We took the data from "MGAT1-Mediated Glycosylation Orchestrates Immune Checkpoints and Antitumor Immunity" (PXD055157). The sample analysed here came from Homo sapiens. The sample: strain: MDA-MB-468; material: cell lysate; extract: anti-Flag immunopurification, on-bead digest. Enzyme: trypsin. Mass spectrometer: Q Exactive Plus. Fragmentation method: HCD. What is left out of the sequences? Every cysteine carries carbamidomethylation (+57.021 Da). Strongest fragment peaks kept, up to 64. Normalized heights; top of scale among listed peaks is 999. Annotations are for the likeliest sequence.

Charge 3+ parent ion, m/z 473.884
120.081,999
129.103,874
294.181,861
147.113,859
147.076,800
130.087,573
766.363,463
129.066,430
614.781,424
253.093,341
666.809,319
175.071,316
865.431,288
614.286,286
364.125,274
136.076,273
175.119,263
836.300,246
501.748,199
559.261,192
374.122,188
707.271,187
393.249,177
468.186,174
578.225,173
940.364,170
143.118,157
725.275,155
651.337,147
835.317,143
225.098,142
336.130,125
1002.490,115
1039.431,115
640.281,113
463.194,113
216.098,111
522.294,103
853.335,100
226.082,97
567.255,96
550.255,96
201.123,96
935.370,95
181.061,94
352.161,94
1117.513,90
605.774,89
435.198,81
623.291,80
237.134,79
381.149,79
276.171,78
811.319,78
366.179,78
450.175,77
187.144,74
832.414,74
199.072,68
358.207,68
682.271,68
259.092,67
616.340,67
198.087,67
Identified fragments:
147.113: y1
294.181: y2
393.249: y3
522.294: y4
651.337: y5
766.363: y6
865.431: y7
1002.490: y8
501.748: y8++
1117.513: y9
559.261: y9++
623.291: y10++
666.809: y11++
175.071: b2
129.103: y1-H2O
130.087: y1-NH3
276.171: y2-H2O
550.255: y9-H2O++
614.286: y10-H2O++
614.781: y10-NH3++
147.076: a2
198.087: int(SQ-H2O)
216.098: int(SQ)
225.098: int(DH-CO)
237.134: int(HV)
253.093: int(DH)
259.092: int(EE)
352.161: int(DHV)
374.122: int(DEE)
381.149: int(QDH)
468.186: int(SQDH)
120.081: imm(F)
Proposed peptides:
1) SSQDHVDEEVFK 0.99
Mods: none
Molecular formula: C60H90N16O24
Bonds covered: 11 of 11
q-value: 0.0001
Species: Homo sapiens
Measured neutral mass: 1418.630 Da
Residues the ladder does not order: none